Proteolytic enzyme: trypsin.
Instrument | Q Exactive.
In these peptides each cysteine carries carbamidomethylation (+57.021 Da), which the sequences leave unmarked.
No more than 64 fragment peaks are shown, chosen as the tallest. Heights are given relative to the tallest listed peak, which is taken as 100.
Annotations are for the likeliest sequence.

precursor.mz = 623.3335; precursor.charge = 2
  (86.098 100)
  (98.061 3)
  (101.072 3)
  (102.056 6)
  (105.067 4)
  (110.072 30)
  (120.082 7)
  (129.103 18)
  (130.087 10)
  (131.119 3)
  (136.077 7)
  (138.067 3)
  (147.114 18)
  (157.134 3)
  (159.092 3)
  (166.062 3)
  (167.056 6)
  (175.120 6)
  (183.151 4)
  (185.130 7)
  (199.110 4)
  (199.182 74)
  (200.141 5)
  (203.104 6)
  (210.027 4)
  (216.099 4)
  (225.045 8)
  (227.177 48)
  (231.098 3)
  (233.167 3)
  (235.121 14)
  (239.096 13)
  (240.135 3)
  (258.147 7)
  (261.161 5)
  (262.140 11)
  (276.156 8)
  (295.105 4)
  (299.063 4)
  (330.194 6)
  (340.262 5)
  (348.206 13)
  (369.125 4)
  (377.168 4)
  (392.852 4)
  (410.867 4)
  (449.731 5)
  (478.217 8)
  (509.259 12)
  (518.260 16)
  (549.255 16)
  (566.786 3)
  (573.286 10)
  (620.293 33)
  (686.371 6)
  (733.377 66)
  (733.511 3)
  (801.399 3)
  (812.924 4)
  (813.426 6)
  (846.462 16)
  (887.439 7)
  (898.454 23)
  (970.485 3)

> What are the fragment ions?
86.098 is imm. L/I | 102.056 is imm. E | 110.072 is imm. H | 129.103 is y1-H2O | 130.087 is y1-NH3 | 147.114 is y1 | 183.151 is a2 | 258.147 is y2-H2O | 276.156 is y2 | 330.194 is b3-H2O | 348.206 is b3 | 449.731 is y8++ | 509.259 is y9-H2O++ | 518.260 is y9++ | 566.786 is y10++ | 573.286 is y5 | 686.371 is y6 | 801.399 is y7 | 898.454 is y8

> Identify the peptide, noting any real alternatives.
1. LPHPDLPAEEK - 0.99

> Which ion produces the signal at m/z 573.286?
At m/z 573.286: y5, corresponding to the last 5 residues (PAEEK), charge 1+.

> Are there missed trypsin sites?
None.

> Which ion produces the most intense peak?
It is imm. L/I at m/z 86.098: the immonium ion of leucine or isoleucine.